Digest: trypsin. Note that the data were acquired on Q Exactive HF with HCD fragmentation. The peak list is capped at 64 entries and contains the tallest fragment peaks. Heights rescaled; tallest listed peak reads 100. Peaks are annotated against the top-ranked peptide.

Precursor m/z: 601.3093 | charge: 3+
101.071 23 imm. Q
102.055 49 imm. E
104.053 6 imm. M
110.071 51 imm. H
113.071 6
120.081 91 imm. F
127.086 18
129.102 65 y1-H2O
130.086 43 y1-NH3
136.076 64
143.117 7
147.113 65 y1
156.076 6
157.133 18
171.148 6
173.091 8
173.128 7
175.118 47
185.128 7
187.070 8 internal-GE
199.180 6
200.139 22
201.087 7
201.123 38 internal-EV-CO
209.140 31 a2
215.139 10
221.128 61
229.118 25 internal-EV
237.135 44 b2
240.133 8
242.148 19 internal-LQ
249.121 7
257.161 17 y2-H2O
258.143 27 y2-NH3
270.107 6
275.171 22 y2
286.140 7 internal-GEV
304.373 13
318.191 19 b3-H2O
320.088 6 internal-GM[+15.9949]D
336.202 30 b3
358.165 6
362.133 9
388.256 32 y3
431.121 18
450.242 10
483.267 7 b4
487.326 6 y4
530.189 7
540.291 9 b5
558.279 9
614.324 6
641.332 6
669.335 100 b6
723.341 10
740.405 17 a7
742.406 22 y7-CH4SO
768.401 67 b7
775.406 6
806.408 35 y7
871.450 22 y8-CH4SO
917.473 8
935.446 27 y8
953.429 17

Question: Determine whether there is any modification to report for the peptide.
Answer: Yes. On the peptide: oxidation on M11.

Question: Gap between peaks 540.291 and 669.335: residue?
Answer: Delta = 129.044; match: glutamate (E) (residue mass 129.043).

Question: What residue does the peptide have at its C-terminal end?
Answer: Lysine (K).

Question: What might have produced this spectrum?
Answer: HVVFGEVVEGM[+15.9949]DVLQK [firm]

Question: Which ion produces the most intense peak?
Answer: m/z 669.335 is assigned as b6, that is, the first 6 residues (HVVFGE), charge 1+.

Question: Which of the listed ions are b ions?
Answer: b2, b3, b4, b5, b6 and b7.

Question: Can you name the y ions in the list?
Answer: y1, y2, y3, y4, y7 and y8.